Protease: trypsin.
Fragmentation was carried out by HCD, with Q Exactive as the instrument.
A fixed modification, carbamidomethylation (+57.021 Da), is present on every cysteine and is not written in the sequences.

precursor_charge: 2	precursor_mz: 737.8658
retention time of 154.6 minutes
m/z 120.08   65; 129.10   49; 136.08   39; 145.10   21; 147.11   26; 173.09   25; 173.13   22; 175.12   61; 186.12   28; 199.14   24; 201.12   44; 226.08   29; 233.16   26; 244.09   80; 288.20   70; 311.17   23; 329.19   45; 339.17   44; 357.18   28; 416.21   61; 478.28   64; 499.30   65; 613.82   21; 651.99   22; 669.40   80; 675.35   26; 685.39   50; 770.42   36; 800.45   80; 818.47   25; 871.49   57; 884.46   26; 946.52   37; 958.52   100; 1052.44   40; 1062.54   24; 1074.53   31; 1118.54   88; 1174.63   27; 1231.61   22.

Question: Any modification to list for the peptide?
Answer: No, none.

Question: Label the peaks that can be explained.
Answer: y1 (175.12), b2-H2O (226.08), b2 (244.09), y3 (329.19), b3-H2O (339.17), b3 (357.18), y5 (499.30), y7 (669.40), y8 (800.45), y9 (871.49), y10 (958.52), y11 (1118.54)

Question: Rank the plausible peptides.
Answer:
* ENLCSAMGIGIGPR: highly likely, 90%

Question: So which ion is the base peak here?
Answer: m/z 958.52 is y10: the last 10 residues (SAMGIGIGPR), charge 1+.

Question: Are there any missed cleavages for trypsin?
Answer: Count: 0.

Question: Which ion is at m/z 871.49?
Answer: The ion y9 accounts for m/z 871.49: the last 9 residues (AMGIGIGPR), charge 1+.